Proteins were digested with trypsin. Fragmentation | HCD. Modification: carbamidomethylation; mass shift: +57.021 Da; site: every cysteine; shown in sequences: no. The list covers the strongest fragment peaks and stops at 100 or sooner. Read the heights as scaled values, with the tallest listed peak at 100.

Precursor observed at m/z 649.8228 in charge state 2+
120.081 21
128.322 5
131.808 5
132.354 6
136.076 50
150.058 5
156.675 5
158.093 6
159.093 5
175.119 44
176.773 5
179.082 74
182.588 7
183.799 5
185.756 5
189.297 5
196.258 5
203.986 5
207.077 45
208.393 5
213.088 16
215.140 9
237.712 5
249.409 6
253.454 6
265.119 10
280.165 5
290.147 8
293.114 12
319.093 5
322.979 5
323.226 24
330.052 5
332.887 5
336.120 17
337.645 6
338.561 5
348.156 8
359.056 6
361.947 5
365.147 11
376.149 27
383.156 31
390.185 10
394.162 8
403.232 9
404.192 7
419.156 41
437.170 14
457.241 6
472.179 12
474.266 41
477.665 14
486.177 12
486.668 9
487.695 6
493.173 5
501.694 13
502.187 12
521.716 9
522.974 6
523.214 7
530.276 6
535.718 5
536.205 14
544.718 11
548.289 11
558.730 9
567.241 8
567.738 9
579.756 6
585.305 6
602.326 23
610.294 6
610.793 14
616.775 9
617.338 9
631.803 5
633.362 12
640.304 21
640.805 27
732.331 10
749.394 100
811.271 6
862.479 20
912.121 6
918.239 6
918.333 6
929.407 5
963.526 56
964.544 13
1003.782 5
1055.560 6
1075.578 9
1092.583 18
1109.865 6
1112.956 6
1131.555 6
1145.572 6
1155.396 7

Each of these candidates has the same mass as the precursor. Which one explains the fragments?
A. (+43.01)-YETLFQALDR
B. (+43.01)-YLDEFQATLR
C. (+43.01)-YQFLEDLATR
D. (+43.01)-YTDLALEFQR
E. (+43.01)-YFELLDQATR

(+43.01)-YETLFQALDR, labeled A. b and y ions with a match: 12 for A, 3 for B, 3 for C, 3 for D and 3 for E.

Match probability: 99%
Peak annotations:
m/z 120.081: imm(F)
m/z 136.076: imm(Y)
m/z 158.093: y1-NH3
m/z 175.119: y1
m/z 179.082: a1
m/z 207.077: b1
m/z 215.140: TL internal
m/z 290.147: y2
m/z 336.120: b2
m/z 403.232: y3
m/z 419.156: b3-H2O
m/z 437.170: b3
m/z 457.241: y4-NH3
m/z 474.266: y4
m/z 585.305: y5-NH3
m/z 602.326: y5
m/z 749.394: y6
m/z 862.479: y7
m/z 963.526: y8
m/z 1092.583: y9